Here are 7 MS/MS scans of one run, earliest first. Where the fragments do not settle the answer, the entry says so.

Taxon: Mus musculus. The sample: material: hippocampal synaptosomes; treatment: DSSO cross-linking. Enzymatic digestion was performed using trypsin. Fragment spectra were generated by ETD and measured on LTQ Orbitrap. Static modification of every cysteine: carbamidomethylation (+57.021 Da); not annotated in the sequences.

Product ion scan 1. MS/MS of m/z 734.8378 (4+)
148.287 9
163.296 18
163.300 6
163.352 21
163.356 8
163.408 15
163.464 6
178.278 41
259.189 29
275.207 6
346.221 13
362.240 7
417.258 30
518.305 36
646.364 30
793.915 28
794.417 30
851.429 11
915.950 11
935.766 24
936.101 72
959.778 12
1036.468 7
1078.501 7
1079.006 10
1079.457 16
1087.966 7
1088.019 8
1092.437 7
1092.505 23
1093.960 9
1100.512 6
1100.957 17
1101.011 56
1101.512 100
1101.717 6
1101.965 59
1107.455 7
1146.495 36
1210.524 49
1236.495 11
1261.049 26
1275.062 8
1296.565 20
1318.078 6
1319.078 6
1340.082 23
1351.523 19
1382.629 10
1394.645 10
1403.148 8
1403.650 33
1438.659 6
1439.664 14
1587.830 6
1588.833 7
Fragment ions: 275.207 = y2, 362.240 = y3, 259.189 = z2, 346.221 = z3, 417.258 = z4, 518.305 = z5, 646.364 = z6, 793.915 = z15^2, 851.429 = z16^2, 915.950 = z17^2, 1403.148 = z26^2, 935.766 = z26^3, 1107.455 = c10, 1236.495 = c11, 1351.523 = c12, 1146.495 = c21^2, 1210.524 = c22^2, 1261.049 = c23^2, 1296.565 = c24^2, 1340.082 = c25^2, 1587.830 = z15+H, 794.417 = z15^2 13C, 936.101 = z26^3 13C, 1588.833 = z15+H 13C
Proposed sequence: DSPSSSEDREEDEPSSRPVTSQTASKK, probability 90%

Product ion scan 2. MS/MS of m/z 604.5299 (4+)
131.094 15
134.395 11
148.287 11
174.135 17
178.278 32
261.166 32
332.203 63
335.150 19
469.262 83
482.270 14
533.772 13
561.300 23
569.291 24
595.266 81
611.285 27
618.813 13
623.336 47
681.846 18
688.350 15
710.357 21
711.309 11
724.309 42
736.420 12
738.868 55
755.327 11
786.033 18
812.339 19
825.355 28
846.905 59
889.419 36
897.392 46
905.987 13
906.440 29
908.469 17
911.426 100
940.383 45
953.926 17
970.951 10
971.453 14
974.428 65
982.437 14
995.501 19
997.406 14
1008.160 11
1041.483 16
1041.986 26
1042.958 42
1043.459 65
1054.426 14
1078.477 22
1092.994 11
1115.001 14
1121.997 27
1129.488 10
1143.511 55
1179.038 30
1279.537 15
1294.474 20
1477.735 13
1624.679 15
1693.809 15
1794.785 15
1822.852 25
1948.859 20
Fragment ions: 611.285 = y5, 131.094 = z1, 335.150 = z3, 595.266 = z5, 724.309 = z6, 825.355 = z7, 940.383 = z8, 997.406 = z9, 1054.426 = z10, 1279.537 = z13, 711.309 = z15^2, 812.339 = z17^2, 897.392 = z19^2, 974.428 = z21^2, 1042.958 = z22^2, 1078.477 = z23^2, 1121.997 = z24^2, 174.135 = c1, 261.166 = c2, 332.203 = c3, 469.262 = c4, 623.336 = c6, 736.420 = c7, 908.469 = c9, 995.501 = c10, 533.772 = c11^2, 569.291 = c12^2, 681.846 = c15^2, 710.357 = c16^2, 738.868 = c17^2, 846.905 = c19^2, 911.426 = c20^2, 1041.483 = c22^2, 1115.001 = c23^2, 1143.511 = c24^2, 1624.679 = z17+H, 1794.785 = z19+H, 1948.859 = z21+H, 1041.986 = c22^2 13C, 1043.459 = z22^2 13C
Proposed sequence: RSAHGPLGDSAAAGPGGDTEYPM[Oxidation]GK, probability 99%

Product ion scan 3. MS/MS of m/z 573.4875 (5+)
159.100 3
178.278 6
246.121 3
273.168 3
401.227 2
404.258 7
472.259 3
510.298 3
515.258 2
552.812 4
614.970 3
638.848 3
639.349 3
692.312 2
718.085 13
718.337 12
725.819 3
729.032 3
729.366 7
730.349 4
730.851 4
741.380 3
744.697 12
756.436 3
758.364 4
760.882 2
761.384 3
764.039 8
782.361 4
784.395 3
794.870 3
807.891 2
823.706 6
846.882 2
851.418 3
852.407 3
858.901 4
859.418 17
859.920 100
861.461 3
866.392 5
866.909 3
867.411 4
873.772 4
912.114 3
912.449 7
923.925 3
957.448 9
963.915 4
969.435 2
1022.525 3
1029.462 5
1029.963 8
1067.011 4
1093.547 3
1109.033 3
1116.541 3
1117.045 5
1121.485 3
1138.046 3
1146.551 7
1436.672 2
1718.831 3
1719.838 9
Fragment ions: 246.121 = z2, 515.258 = z5, 1022.525 = z10, 730.349 = z14^2, 794.870 = z15^2, 858.901 = z16^2, 1029.462 = z19^2, 404.258 = c7^2, 510.298 = c9^2, 638.848 = c11^2, 760.882 = c13^2, 614.970 = c16^3, 873.772 = c24^3, 912.114 = c25^3, 639.349 = c11^2 13C, 730.851 = z14^2 13C, 761.384 = c13^2 13C, 912.449 = c25^3 13C, 1029.963 = z19^2 13C
Proposed sequence: KLEPPPKDPEQEDQGHALPPETPADK, probability 90%

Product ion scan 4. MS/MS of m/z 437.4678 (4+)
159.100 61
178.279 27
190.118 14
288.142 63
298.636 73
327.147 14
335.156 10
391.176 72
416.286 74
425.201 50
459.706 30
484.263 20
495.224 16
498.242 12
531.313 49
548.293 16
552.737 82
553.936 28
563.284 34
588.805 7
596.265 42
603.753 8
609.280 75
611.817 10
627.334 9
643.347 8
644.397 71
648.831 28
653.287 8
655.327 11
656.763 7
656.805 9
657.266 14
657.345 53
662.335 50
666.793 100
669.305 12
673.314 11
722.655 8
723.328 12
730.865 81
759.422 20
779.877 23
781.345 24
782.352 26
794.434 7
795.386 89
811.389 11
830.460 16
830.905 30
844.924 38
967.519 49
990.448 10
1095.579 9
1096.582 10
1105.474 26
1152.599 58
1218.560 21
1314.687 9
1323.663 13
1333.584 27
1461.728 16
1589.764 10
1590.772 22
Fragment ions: 498.242 = y4, 669.305 = y6, 159.100 = z1, 288.142 = z2, 425.201 = z3, 596.265 = z5, 298.636 = z5^2, 653.287 = z6, 327.147 = z6^2, 781.345 = z7, 391.176 = z7^2, 459.706 = z8^2, 495.224 = z9^2, 552.737 = z10^2, 609.280 = z11^2, 666.793 = z12^2, 723.328 = z13^2, 779.877 = z14^2, 553.936 = z15^3, 190.118 = c2, 416.286 = c4, 531.313 = c5, 644.397 = c6, 759.422 = c7, 830.460 = c8, 967.519 = c9, 484.263 = c9^2, 1095.579 = c10, 548.293 = c10^2, 1152.599 = c11, 1323.663 = c13, 662.335 = c13^2, 730.865 = c14^2, 1589.764 = c15, 795.386 = c15^2, 782.352 = z7+H, 990.448 = z9+H, 1105.474 = z10+H, 1218.560 = z11+H, 1333.584 = z12+H, 1096.582 = c10 13C
Proposed sequence: ATIIDLDAHQGNGHER, probability 99%

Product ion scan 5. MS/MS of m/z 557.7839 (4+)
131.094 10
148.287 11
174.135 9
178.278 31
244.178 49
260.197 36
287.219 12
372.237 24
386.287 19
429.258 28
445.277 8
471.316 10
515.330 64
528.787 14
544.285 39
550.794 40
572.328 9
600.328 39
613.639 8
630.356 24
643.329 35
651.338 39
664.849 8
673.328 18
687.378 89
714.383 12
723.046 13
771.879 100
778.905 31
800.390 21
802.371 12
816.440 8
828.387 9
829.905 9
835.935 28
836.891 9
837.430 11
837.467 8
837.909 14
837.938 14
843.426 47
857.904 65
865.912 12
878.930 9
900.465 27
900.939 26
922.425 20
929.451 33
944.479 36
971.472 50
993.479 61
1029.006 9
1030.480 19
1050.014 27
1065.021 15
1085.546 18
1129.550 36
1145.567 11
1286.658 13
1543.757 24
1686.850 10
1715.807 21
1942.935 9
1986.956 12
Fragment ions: 260.197 = y2, 445.277 = y4, 1145.567 = y10, 131.094 = z1, 244.178 = z2, 372.237 = z3, 429.258 = z4, 544.285 = z5, 673.328 = z6, 802.371 = z7, 1030.480 = z9, 1129.550 = z10, 643.329 = z11^2, 771.879 = z13^2, 800.390 = z14^2, 971.472 = z17^2, 174.135 = c1, 287.219 = c2, 386.287 = c3, 515.330 = c4, 1286.658 = z11+H, 1543.757 = z13+H, 1942.935 = z17+H
Proposed sequence: RIVENGQERVEVEEDGQLK selected as M+1, probability 90%

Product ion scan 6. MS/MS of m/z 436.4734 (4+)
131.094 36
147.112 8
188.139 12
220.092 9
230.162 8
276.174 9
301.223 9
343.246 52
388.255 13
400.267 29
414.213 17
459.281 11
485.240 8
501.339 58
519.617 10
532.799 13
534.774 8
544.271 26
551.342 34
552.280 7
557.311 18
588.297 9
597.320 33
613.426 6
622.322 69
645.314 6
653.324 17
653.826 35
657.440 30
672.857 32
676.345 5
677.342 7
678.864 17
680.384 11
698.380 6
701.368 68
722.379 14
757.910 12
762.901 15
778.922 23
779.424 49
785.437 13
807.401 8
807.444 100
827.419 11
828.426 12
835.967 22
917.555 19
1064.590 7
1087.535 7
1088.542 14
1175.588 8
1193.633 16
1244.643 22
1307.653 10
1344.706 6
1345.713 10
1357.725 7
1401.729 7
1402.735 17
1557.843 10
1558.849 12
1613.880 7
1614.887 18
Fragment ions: 147.112 = y1, 131.094 = z1, 676.345 = z6, 698.380 = z12^2, 762.901 = z13^2, 220.092 = c2, 485.240 = c8^2, 534.774 = c9^2, 677.342 = c12^2, 807.401 = c14^2
Proposed sequence: SDEHVDIRVDGLM[Oxidation]LK, probability 90%

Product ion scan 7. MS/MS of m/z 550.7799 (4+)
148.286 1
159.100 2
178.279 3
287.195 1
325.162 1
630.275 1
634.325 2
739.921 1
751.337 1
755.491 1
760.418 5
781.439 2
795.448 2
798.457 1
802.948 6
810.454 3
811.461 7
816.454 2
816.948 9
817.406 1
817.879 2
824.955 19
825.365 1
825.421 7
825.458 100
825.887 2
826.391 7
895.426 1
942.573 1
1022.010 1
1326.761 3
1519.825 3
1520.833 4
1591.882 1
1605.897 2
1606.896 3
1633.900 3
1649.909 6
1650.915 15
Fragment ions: 159.100 = z1, 630.275 = z10^2, 751.337 = z12^2, 942.573 = c8, 1022.010 = c17^2
Proposed sequence: LALTQRLEDLEFDHEQSR, probability 60% / none of these, probability 40%